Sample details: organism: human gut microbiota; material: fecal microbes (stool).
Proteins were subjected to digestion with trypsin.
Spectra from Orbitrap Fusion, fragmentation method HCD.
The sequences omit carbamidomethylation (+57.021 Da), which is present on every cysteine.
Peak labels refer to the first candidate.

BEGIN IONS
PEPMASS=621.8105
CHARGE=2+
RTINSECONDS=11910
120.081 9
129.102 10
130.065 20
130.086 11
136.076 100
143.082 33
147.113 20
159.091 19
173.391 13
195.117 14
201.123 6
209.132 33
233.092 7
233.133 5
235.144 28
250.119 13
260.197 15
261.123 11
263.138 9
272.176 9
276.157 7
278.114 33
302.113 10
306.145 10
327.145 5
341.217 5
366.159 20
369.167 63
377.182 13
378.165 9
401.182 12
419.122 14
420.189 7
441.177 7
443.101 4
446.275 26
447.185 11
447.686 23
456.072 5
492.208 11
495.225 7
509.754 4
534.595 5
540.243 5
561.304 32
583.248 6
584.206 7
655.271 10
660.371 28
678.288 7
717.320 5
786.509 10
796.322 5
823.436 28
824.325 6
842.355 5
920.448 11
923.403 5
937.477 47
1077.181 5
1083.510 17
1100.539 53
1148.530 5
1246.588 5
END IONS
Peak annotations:
ion	m/z
y1	147.11
y2	260.20
y3	446.28
y4	561.30
y5	660.37
y6	823.44
y7	937.48
y8	1100.54
b1	143.08
b2	306.15
b3	420.19
b4	583.25
y1-H2O	129.10
y1-NH3	130.09
y7-NH3	920.45
y8-NH3	1083.51
internal-YV-CO	235.14
internal-YN-CO	250.12
internal-YV	263.14
internal-YN	278.11
internal-DW	302.11
internal-NYV	377.18
internal-YVD	378.17
internal-VDW	401.18
internal-YNY	441.18
internal-NYVD	492.21
internal-YNYV	540.24
imm Y	136.08
imm W	159.09
Peptide matches:
1. (carb)-VYNYVDWIK, probable, 85%
2. none of these, unlikely, 15%
Elemental formula: C60H83N13O16 | Mass error: -1.3 ppm | Bond coverage: 8 of 8 | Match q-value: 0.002 | Measured neutral mass: 1241.606 Da